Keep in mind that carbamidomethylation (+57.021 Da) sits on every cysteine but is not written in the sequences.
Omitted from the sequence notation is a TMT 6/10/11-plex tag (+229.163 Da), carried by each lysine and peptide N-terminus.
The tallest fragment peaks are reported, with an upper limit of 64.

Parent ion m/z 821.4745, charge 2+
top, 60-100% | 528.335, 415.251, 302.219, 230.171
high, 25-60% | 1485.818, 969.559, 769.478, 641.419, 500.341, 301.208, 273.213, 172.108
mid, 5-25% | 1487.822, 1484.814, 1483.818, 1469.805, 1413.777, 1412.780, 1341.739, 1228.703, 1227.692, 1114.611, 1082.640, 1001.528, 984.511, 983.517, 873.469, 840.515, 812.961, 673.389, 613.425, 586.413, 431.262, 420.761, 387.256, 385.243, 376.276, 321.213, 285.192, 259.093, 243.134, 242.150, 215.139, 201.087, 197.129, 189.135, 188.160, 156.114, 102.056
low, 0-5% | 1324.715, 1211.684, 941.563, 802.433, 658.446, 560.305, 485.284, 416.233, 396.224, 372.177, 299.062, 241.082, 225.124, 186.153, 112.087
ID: ANLLQAEIEELR(me)
How sure: 0.90
Alternative assignments: none
Calculated monoisotopic mass: 1640.9300 Da
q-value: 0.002
Measured neutral mass: 1640.934 Da
Matched peaks:
  189.135 y1
  302.219 y2
  431.262 y3
  560.305 y4
  673.389 y5
  802.433 y6
  873.469 y7
  1001.528 y8
  1114.611 y9
  1227.692 y10
  1341.739 y11
  301.208 b1
  415.251 b2
  528.335 b3
  641.419 b4
  769.478 b5
  840.515 b6
  969.559 b7
  1082.640 b8
  1211.684 b9
  172.108 y1-NH3
  285.192 y2-NH3
  983.517 y8-H2O
  1324.715 y11-NH3
  273.213 a1
  387.256 a2
  500.341 a3
  613.425 a4
  941.563 a7
  812.961 parent-NH3^2
  201.087 internal-AE
  215.139 internal-EI-CO
  225.124 internal-EI-H2O
  241.082 internal-EE-H2O
  242.150 internal-LQ
  243.134 internal-EI
  259.093 internal-EE
  372.177 internal-EIE
  102.056 immonium E
  230.171 intact tag
  1228.703 y10 13C

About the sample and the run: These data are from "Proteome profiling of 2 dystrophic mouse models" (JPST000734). Sample organism: Mus musculus. Experimental condition: strain: C57BL/6 background; material: tibialis anterior muscle; health: mixed: healthy and Duchenne muscular dystrophy models; time: 16 weeks of age; multiplexed genotypes: wild type, mdx, mdx52 (3 mice each); fraction: IEF fraction 71. Peptides were generated by digestion with trypsin. Mass spectrometer: Q Exactive. Fragmentation method: HCD.